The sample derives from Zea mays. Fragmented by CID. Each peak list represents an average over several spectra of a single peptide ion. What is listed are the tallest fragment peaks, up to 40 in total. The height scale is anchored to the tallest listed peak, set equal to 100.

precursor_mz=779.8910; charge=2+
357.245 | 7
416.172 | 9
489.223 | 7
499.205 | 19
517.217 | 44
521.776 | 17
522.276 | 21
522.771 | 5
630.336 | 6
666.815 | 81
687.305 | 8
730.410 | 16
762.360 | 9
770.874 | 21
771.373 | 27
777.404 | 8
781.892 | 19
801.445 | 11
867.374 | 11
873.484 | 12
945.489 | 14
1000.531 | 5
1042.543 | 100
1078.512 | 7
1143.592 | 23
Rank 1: ADTQTPPAFASDPLK - very likely
Formula: C69H107N17O24
Calculated monoisotopic mass: 1557.7675 Da
Bond coverage: 6 of 14
Stretches of unproven order: A1-Q4, P7-A8, A10-D12, P13-K15
Fragment assignments: 1042.543 y10; 517.217 b5; 771.373 precursor-NH3^2+; 1143.592 y11; 770.874 precursor-H2O^2+; 522.276 y10^2+ iso1; 499.205 b5-H2O; 521.776 y10^2+; 945.489 y9; 416.172 b4; 777.404 y7; 489.223 a5; 357.245 y3; 630.336 y6; 522.771 y10^2+ iso2